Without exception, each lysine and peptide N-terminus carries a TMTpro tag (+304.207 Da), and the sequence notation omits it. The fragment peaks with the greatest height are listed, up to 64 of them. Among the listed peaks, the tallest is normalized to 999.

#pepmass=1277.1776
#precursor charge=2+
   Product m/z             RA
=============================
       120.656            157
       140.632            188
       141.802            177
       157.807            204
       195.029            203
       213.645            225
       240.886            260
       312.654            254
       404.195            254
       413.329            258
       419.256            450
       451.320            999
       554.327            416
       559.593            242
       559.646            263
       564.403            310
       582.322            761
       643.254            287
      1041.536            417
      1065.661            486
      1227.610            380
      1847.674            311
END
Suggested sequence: NYPNTFWM[Oxidation]NPQYLIK (0.99)
Molecular formula: C108[13C]14H179N23[15N]4O30S
Monoisotopic mass: 2552.3383 Da
Mass error: +0.9 ppm
Intensity explained: 56%
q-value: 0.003
Observed mass: 2552.341 Da
Residues the ladder does not order: P3-F6, M8-N9, P10-L13
Fragment annotation: {"b1": 419.256, "y1": 451.320, "a2": 554.327, "y2": 564.403, "b2": 582.322, "b6": 1041.536, "y6": 1065.661, "b7": 1227.610}

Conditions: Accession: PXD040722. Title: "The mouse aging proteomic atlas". The material is from Mus musculus. Sample details: strain: C57BL/6J; genotype: wild type; mixed in run: ages 6, 15, 24 and 30 months. The protein sample was treated with trypsin for digestion. These spectra were measured on Orbitrap Fusion Lumos.